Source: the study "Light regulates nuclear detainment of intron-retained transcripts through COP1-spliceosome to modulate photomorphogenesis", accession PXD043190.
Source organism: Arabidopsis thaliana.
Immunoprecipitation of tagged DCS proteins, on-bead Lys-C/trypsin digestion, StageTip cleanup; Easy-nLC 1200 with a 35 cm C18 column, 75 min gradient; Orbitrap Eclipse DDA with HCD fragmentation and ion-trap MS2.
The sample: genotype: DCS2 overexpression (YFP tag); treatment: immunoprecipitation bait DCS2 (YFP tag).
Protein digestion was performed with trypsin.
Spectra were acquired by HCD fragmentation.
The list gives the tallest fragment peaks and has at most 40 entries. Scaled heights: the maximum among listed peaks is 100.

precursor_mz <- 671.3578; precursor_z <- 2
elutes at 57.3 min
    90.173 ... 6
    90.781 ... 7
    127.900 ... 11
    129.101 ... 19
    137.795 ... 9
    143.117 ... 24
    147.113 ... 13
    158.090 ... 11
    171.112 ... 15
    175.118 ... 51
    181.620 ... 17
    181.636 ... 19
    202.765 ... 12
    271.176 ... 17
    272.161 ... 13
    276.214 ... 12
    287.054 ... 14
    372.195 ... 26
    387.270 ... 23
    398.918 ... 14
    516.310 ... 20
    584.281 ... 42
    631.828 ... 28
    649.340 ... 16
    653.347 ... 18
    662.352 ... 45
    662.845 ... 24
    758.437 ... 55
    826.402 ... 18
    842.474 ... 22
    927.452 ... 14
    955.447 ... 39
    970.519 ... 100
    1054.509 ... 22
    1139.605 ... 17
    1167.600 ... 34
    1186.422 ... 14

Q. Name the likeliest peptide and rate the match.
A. GTGRPDLEEVLR
Match confidence: 99%

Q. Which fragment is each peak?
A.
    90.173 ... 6 n/a
    90.781 ... 7 n/a
    127.900 ... 11 n/a
    129.101 ... 19 n/a
    137.795 ... 9 n/a
    143.117 ... 24 n/a
    147.113 ... 13 n/a
    158.090 ... 11 y1-17
    171.112 ... 15 n/a
    175.118 ... 51 y1
    181.620 ... 17 n/a
    181.636 ... 19 n/a
    202.765 ... 12 n/a
    271.176 ... 17 y2-17
    272.161 ... 13 n/a
    276.214 ... 12 n/a
    287.054 ... 14 n/a
    372.195 ... 26 b4
    387.270 ... 23 y3
    398.918 ... 14 n/a
    516.310 ... 20 y4
    584.281 ... 42 b6
    631.828 ... 28 n/a
    649.340 ... 16 n/a
    653.347 ... 18 n/a
    662.352 ... 45 prec-18^2
    662.845 ... 24 prec-17^2
    758.437 ... 55 y6
    826.402 ... 18 b8
    842.474 ... 22 n/a
    927.452 ... 14 a9
    955.447 ... 39 b9
    970.519 ... 100 y8
    1054.509 ... 22 b10
    1139.605 ... 17 a11
    1167.600 ... 34 b11
    1186.422 ... 14 n/a

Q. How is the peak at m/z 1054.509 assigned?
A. The peak at m/z 1054.509 is the ion b10, which here means the first 10 residues (GTGRPDLEEV), charge 1+.